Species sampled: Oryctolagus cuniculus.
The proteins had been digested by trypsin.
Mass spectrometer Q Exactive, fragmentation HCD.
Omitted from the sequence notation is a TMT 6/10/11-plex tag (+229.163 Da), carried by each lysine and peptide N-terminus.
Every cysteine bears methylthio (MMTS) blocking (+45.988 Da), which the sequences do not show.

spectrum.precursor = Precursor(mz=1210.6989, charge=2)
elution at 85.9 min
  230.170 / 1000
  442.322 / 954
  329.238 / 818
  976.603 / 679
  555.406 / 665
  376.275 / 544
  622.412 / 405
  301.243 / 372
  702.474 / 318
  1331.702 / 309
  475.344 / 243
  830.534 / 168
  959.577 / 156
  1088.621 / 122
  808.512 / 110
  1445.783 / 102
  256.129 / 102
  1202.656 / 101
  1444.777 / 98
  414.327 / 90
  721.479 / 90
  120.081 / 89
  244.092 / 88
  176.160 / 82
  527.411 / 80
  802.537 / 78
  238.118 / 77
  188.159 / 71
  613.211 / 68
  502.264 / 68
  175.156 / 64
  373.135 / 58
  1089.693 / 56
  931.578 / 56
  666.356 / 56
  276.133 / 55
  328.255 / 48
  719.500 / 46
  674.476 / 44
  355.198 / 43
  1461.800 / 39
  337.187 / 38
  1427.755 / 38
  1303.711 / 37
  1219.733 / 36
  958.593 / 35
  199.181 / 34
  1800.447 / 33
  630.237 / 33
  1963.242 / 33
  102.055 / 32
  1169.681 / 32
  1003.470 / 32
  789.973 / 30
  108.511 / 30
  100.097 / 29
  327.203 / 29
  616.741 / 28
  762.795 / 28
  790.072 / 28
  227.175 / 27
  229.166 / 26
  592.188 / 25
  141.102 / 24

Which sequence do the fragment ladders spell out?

Precursor: m/z 1210.6989; charge: 2+; neutral mass: 2419.383 Da.

y ions read from the C-terminal end; the starting point is water plus a proton (19.018):
y1 376.275: +357.257 = K(+229.16)
y2 475.344: +99.069 = V
y3 622.412: +147.068 = F
y4 721.479: +99.067 = V
y5 808.512: +87.033 = S
y7 976.603: +168.091 = a gap that could be A + P
y8 1089.693: +113.090 = L/I
Gap between the last y ion and the whole peptide (MH+): 1330.70 = unidentified residues

Stepping through the b ions from the N-terminus, beginning from a proton (1.007):
b1 329.238: +328.231 = V with the terminal +229.16
b2 442.322: +113.084 = L/I
b3 555.406: +113.084 = L/I
b4 702.474: +147.068 = F
b5 830.534: +128.060 = Q
b6 959.577: +129.043 = E
b7 1088.621: +129.044 = E
b8 1202.656: +114.035 = N
b9 1331.702: +129.046 = E
b10 1444.777: +113.075 = L/I

Sequence with mass gaps: VLLFQEENEL<168.091>SVFVK. Any L could be I.

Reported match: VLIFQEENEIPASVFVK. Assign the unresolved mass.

168.091 Da is PA, whose residues add up to 168.090.
Its calculated mass is 2419.377 Da, and the precursor gives 2419.383.

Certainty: secure
Ion assignments: Imm-E at 102.06; Imm-F at 120.08; internal LI-CO at 199.18; internal LI at 227.18; cleaved tag at 230.17; internal PAS-H2O at 238.12; internal EN at 244.09; internal PAS at 256.13; internal FQ at 276.13; a1 at 301.24; b1 at 329.24; internal PASV at 355.20; internal EEN at 373.14; y1 at 376.28; a2 at 414.33; b2 at 442.32; y2 at 475.34; internal PASVF at 502.26; a3 at 527.41; b3 at 555.41; y3 at 622.41; a4 at 674.48; b4 at 702.47; y4 at 721.48; a5 at 802.54; y5 at 808.51; b5 at 830.53; a6 at 931.58; y7-H2O at 958.59; b6 at 959.58; y7 at 976.60; b7 at 1088.62; y8 at 1089.69; b8 at 1202.66; a9 at 1303.71; b9 at 1331.70; b10-NH3 at 1427.76; b10 at 1444.78; b10 isotope at 1445.78